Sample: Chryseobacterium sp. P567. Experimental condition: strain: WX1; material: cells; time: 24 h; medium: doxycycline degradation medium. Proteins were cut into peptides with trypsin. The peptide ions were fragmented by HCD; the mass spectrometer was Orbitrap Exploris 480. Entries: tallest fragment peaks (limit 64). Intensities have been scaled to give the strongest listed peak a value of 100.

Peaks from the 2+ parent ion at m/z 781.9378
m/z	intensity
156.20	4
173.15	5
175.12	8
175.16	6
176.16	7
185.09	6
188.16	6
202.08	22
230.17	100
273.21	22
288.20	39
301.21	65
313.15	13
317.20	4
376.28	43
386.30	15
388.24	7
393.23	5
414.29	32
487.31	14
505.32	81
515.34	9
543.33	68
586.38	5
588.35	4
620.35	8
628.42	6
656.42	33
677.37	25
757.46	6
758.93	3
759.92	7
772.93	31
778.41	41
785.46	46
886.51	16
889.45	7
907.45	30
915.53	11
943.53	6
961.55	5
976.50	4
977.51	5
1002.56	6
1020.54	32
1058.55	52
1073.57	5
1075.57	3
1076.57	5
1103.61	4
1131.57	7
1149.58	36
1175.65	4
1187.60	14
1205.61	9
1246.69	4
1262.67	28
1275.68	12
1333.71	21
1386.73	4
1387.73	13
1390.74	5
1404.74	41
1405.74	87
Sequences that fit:
1) (tmt)-AIELETGDEK(tmt) (near certain, 99%)
PTMs: a TMT 6/10/11-plex tag on the N-terminus and a TMT 6/10/11-plex tag on K10
Chemical formula: C62[13C]8H117N13[15N]2O24
Share of listed intensity explained: 70%
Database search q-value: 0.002
Measured neutral mass: 1561.861 Da
Stretches of unproven order: none
Fragment annotation:
  376.28 y1
  505.32 y2
  620.35 y3
  677.37 y4
  778.41 y5
  907.45 y6
  1020.54 y7
  1149.58 y8
  1262.67 y9
  301.21 b1
  414.29 b2
  543.33 b3
  656.42 b4
  785.46 b5
  886.51 b6
  943.53 b7
  1058.55 b8
  1187.60 b9
  487.31 y2-H2O
  889.45 y6-H2O
  1131.57 y8-H2O
  273.21 a1
  386.30 a2
  515.34 a3
  628.42 a4
  757.46 a5
  915.53 a7
  772.93 p-H2O++
  230.17 cleaved tag